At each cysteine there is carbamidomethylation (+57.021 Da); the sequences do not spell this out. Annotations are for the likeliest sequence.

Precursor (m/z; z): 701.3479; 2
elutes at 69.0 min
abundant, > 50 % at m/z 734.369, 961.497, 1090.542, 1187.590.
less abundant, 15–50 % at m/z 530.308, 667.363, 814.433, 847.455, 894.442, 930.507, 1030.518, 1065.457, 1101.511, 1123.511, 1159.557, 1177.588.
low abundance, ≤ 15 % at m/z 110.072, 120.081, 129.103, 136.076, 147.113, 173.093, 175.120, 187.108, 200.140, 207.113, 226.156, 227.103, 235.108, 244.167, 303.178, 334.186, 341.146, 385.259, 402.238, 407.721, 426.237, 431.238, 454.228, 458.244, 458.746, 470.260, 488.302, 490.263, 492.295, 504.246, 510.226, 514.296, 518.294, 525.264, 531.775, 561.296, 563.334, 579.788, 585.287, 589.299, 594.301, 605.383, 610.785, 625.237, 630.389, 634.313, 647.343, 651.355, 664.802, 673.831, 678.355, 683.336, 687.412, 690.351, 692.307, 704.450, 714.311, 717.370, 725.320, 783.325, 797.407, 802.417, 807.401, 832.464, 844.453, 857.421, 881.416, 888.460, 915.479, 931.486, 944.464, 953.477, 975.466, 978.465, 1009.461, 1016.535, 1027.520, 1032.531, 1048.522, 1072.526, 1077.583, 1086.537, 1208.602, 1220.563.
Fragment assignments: y8 = 961.497, y9 = 1090.542, y6 = 734.369, y10 = 1187.590, y7 = 847.455, y8-NH3 = 944.464, y9-H2O = 1072.526, y10++ = 594.301, y5 = 647.343, int(PEN) = 341.146, y4 = 518.294, y1 = 175.120, a2 = 187.108, int(PE) = 227.103, int(PENL) = 454.228
Call: DVPENLSEETLR, 99%
Modified residues: none; Theoretical neutral mass: 1400.6783 Da; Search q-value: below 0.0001; From protein: Uncharacterized protein (BN1205_104260, V4Z8V4)

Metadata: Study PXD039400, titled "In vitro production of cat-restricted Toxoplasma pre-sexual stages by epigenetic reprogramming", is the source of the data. Species listed for the study: Homo sapiens and Toxoplasma gondii RH. Recorded for this sample: strain: RH AP2XII-1 mAID / AP2XI-2 mAID; material: infected human foreskin fibroblast cells; genotype: AP2XII-1 and AP2XI-2 conditional double knockdown (auxin-inducible degron); treatment: indole-3-acetic acid (AP2 depletion); time: 48 h; medium: DMEM with 10% fetal bovine serum. Digested with trypsin. The data come from Q Exactive HF.